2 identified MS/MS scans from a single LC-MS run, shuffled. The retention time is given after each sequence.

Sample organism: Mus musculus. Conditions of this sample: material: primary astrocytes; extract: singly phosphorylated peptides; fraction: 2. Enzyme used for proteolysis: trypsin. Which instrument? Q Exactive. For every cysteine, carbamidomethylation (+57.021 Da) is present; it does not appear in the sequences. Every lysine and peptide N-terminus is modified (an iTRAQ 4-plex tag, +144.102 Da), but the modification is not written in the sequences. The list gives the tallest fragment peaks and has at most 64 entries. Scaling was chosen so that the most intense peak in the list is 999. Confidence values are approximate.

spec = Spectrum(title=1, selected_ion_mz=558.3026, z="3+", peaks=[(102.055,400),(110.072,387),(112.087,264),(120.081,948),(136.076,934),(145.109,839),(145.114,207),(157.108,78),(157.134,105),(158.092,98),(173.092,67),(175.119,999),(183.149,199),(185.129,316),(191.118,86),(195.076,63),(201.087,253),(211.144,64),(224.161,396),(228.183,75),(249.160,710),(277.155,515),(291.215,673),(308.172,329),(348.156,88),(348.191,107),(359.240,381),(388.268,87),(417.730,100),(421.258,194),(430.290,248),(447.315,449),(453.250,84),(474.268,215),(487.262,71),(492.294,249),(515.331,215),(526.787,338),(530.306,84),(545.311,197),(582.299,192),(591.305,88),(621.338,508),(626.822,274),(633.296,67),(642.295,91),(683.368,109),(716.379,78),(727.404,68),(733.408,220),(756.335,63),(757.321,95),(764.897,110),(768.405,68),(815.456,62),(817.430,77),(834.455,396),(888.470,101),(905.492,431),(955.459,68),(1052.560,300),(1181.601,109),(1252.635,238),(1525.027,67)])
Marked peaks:
ion	m/z
y1 +K	291.215
y2 +R	447.315
y2²⁺	224.161
y5 +GND	733.408
y6 +T	834.455
y6²⁺	417.730
y7 +A	905.492
y7²⁺	453.250
y8 +F	1052.560
y8²⁺	526.787
y9 +E	1181.601
y9²⁺	591.305
y10 +A	1252.635
y10²⁺	626.822
y11²⁺ +L	683.368
b1 +Y	308.172
b2 +L	421.258
b3 +A	492.294
b4 +E	621.338
b5 +F	768.405
y2-NH3	430.290
y3-NH3	545.311
y5-NH3	716.379
y6-NH3	817.430
y7-NH3	888.470
y9-H2O²⁺	582.299
internal LA-CO	157.134
internal AT	173.092
internal LA	185.129
internal AE	201.087
internal AEF	348.156
immonium E	102.055
immonium R-NH3	112.087
immonium F	120.081
immonium Y	136.076
cleaved tag	145.109
Leading candidate: YLAEFATGNDRK
Match confidence: 0.99
Retention time: 95.3 min

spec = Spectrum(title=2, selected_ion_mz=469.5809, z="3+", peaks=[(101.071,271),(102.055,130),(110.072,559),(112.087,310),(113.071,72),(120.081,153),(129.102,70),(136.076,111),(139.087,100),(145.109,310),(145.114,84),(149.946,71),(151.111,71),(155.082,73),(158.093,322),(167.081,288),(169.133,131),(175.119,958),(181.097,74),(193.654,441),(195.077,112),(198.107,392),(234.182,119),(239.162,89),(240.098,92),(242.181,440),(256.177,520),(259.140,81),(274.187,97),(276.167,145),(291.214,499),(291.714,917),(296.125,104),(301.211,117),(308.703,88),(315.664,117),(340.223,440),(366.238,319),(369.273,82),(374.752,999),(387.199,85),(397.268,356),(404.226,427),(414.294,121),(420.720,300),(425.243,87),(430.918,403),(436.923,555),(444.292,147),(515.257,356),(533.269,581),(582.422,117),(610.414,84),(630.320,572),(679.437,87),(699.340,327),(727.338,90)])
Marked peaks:
ion	m/z
y1 +R	175.119
y2 +T	276.167
y3 +Q	404.226
y4 +E	533.269
y5 +P	630.320
y5²⁺	315.664
b1 +R	301.211
b1²⁺	151.111
b2 +I	414.294
b3²⁺ +P	256.177
b4 +V	610.414
y1-NH3	158.093
y2-NH3	259.140
y3-NH3	387.199
y4-H2O	515.257
y6-H3PO4	699.340
b2-NH3	397.268
b5-H3PO4	679.437
b5-H3PO4²⁺	340.223
a4	582.422
parent-H3PO4³⁺	436.923
immonium Q	101.071
immonium E	102.055
immonium R-NH3	112.087
cleaved tag	145.109
Leading candidate: RIPVS(+79.97)PEQTR
Match confidence: 0.99
Retention time: 65.0 min